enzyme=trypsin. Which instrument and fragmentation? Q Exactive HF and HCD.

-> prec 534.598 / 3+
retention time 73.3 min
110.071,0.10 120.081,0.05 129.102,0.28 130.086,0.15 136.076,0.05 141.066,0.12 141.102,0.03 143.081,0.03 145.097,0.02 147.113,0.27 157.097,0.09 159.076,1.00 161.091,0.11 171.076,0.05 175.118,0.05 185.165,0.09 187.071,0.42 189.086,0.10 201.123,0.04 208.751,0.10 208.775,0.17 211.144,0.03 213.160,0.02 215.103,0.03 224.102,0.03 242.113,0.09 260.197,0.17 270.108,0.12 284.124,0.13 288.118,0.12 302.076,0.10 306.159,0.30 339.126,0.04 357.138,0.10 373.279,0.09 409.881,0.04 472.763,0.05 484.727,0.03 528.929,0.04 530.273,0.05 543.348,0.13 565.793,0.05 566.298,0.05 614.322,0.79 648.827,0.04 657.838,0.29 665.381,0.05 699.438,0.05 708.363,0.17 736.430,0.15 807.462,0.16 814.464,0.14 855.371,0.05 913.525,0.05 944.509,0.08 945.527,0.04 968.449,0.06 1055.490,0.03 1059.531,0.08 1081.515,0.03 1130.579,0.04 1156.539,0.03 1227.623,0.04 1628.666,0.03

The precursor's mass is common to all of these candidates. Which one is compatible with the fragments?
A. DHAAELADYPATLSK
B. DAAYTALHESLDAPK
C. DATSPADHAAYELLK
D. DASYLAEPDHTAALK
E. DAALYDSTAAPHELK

Answer C: DATSPADHAAYELLK. A count of matched b and y ions gives 1 for A, 3 for B, 18 for C, 4 for D and 4 for E.

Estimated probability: 99%
Identified fragments: 159.076 -> a2, 614.322 -> y11++, 187.071 -> b2, 657.838 -> y12++, 129.102 -> y1-H2O, 147.113 -> y1, 260.197 -> y2, 708.363 -> y13++, 807.462 -> y7, 736.430 -> y6, 130.086 -> y1-NH3, 284.124 -> int PAD, 288.118 -> b3, 270.108 -> b3-H2O, 161.091 -> int TS-CO, 189.086 -> int TS, 357.138 -> b4-H2O, 110.071 -> H immonium, 373.279 -> y3, 944.509 -> y8, 1059.531 -> y9, 136.076 -> Y immonium, 472.763 -> y8++, 566.298 -> y10++ M+1, 530.273 -> y9++, 565.793 -> y10++, 171.076 -> int TS-H2O, 665.381 -> y5, 648.827 -> y12-H2O++, 1130.579 -> y10, 528.929 -> precursor-NH3+++, 1227.623 -> y11, 143.081 -> int AA